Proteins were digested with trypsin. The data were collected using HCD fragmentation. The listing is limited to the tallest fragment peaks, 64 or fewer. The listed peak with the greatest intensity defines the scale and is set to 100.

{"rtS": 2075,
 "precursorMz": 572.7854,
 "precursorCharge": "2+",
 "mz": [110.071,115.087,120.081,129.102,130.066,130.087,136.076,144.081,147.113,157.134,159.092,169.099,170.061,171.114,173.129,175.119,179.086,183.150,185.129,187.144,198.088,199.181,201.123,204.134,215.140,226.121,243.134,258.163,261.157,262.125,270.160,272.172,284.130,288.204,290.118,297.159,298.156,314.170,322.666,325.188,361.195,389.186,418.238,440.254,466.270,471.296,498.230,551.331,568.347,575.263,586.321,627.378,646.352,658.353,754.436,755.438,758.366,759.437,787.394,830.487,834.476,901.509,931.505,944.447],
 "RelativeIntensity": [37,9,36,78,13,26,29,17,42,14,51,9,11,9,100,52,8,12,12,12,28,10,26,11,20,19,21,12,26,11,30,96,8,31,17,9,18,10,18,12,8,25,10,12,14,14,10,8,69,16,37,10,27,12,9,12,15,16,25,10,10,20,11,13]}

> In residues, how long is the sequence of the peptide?
The peptide has 11 residues.

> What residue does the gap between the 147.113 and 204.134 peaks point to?
The gap amounts to 57.021; the matching residue is glycine (G) at residue mass 57.021.

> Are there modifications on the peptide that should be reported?
The answer is no.

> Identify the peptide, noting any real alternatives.
TVWGDPADVGK
Probability correct: 0.99
Alternatives: n/a

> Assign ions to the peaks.
147.113 y1
204.134 y2
586.321 y6
758.366 y8
944.447 y9
201.123 b2
129.102 y1-18
130.087 y1-17
173.129 a2
159.092 imm. W

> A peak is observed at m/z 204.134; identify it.
The peak at m/z 204.134 comes from y2, that is, the last 2 residues (GK), charge 1+.

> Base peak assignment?
m/z 173.129 corresponds to a2, i.e. the first 2 residues (TV), charge 1+, minus CO.

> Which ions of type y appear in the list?
y1, y2, y6, y8 and y9.